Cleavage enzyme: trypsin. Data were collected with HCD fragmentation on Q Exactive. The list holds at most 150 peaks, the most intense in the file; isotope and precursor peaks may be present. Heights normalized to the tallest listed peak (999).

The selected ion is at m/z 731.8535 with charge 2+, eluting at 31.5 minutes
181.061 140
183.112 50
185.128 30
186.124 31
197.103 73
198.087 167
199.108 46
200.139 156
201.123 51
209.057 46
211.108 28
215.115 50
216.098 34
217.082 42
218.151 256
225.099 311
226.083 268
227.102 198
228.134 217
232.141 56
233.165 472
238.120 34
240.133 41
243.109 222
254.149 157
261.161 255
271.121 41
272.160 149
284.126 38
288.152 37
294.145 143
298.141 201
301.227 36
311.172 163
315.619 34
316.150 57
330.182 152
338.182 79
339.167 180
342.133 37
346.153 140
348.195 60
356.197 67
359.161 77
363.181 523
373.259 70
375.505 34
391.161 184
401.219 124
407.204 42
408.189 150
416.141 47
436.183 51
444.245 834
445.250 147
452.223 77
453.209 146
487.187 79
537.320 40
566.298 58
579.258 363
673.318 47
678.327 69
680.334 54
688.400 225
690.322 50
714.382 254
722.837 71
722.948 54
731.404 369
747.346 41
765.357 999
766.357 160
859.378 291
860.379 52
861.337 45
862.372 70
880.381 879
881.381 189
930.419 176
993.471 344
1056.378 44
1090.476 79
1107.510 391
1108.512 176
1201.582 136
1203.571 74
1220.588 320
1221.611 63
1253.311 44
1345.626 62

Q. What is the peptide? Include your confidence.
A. QNLNIDSVSEMRG
Match confidence: near certain, 99%

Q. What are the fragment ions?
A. 232.141 [y2]; 363.181 [y3]; 579.258 [y5]; 678.327 [y6]; 765.357 [y7]; 880.381 [y8]; 993.471 [y9]; 1107.510 [y10]; 1220.588 [y11]; 243.109 [b2]; 356.197 [b3]; 346.153 [y3-NH3]; 747.346 [y7-H2O]; 862.372 [y8-H2O]; 1090.476 [y10-NH3]; 1203.571 [y11-NH3]; 225.099 [b2-H2O]; 226.083 [b2-NH3]; 338.182 [b3-H2O]; 339.167 [b3-NH3]; 452.223 [b4-H2O]; 453.209 [b4-NH3]; 566.298 [b5-NH3]; 680.334 [b6-H2O]; 215.115 [a2]; 722.837 [precursor-H2O++]; 200.139 [int. NL-CO]; 217.082 [int. SE]; 228.134 [int. NL]; 288.152 [int. MR]; 298.141 [int. IDS-H2O]; 316.150 [int. IDS]; 766.357 [y7 isotope]; 881.381 [y8 isotope]; 1108.512 [y10 isotope]